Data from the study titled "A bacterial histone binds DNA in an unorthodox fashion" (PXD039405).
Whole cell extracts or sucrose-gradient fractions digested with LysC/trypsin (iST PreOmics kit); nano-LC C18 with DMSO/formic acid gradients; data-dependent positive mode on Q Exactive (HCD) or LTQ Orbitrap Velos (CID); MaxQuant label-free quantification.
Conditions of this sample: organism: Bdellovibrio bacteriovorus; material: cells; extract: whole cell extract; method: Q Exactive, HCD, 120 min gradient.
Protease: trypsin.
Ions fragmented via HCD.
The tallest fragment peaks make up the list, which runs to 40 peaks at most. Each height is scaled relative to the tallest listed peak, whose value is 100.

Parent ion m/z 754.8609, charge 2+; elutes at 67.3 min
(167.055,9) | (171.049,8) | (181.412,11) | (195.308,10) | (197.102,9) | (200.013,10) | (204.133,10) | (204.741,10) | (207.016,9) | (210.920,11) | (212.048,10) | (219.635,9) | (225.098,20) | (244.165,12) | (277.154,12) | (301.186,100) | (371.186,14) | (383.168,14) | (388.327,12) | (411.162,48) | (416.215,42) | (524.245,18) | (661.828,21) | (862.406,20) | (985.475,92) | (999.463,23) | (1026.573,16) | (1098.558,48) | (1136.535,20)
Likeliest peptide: ADSHLGHLFDDGPK (confidence 0.90)
Modifications: none; Chemical formula: C66H97N19O22; Mass error: +1.1 ppm; Share of listed intensity explained: 66%; Bonds covered: 6 of 13; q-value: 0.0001; From protein: peptide-methionine (R)-S-oxide reductase (AZI86_04890, A0A150WPH9); Position in protein: 123-136; Protein's organism: Bdellovibrio bacteriovorus; Precursor neutral mass: 1507.707 Da; Order not fixed by the main ion series: A1-D2, S3-H4, G6-D10, P13-K14
Peak labels:
int. SH-CO 197.10
int. SH 225.10
y_2 244.17
y_3 301.19
a_4 383.17
b_4 411.16
y_4 416.22
b_5 524.25
y_12++ 661.83
y_9 985.48
y_10 1098.56